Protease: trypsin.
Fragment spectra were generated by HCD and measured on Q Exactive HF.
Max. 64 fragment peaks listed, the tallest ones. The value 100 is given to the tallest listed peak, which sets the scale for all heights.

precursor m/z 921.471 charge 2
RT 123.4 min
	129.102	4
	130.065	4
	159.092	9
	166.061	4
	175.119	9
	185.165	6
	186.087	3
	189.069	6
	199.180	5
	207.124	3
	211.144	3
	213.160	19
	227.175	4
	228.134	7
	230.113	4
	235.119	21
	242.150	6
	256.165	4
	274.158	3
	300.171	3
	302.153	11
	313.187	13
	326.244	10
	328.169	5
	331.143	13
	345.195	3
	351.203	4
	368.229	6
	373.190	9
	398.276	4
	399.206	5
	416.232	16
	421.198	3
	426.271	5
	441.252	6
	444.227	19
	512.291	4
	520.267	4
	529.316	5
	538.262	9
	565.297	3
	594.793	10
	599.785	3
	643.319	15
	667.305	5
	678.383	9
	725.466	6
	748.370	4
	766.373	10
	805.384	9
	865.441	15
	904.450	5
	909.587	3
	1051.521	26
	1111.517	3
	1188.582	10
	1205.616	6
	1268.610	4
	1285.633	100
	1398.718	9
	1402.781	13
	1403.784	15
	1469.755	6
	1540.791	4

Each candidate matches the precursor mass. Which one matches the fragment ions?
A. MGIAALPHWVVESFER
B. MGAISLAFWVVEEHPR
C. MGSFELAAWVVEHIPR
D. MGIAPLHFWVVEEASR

It's A: MGIAALPHWVVESFER.

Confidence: 0.99
Peaks accounted for: 175.119 -> y1, 538.262 -> y4, 667.305 -> y5, 766.373 -> y6, 865.441 -> y7, 1051.521 -> y8, 1188.582 -> y9, 594.793 -> y9++, 1285.633 -> y10, 643.319 -> y10++, 1398.718 -> y11, 1469.755 -> y12, 1540.791 -> y13, 189.069 -> b2, 302.153 -> b3, 373.190 -> b4, 444.227 -> b5, 748.370 -> y6-H2O, 1268.610 -> y10-NH3, 274.158 -> a3, 345.195 -> a4, 416.232 -> a5, 207.124 -> int(PH-CO), 211.144 -> int(LP), 235.119 -> int(PH), 242.150 -> int(GIA), 256.165 -> int(IAA), 313.187 -> int(GIAA), 421.198 -> int(PHW), 520.267 -> int(PHWV), 159.092 -> imm(W)